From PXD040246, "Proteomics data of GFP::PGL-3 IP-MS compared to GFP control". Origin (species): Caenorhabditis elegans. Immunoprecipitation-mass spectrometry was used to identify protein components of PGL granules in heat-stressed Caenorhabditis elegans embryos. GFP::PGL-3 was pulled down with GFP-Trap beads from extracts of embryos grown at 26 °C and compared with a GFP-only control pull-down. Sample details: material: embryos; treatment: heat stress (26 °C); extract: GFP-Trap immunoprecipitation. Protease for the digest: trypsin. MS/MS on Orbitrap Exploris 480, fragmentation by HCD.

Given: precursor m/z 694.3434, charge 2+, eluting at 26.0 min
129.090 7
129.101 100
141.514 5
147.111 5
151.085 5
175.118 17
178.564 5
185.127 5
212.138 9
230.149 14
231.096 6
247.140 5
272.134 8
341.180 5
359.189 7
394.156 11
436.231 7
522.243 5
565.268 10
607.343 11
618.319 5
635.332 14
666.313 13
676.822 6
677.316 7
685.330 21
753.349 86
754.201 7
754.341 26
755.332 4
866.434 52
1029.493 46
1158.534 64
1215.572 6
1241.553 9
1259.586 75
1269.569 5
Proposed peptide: KTEYISTEFNR
Confidence: 99%
Modifications: none
Bonds covered: 9 of 10
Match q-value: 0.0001
Protein: RNA polymerase II-associated factor 1 homolog (pafo-1, P90783)
Residues: 125-135
Precursor neutral mass: 1386.672 Da
Peak annotations:
m/z 175.118: y1
m/z 436.231: y3
m/z 565.268: y4
m/z 666.313: y5
m/z 753.349: y6
m/z 866.434: y7
m/z 1029.493: y8
m/z 1158.534: y9
m/z 1259.586: y10
m/z 230.149: b2
m/z 359.189: b3
m/z 522.243: b4
m/z 635.332: b5
m/z 272.134: y2-NH3
m/z 1241.553: y10-H2O
m/z 212.138: b2-H2O
m/z 341.180: b3-H2O
m/z 618.319: b5-NH3
m/z 607.343: a5
m/z 685.330: precursor-H2O++
m/z 231.096: int. TE
m/z 394.156: int. TEY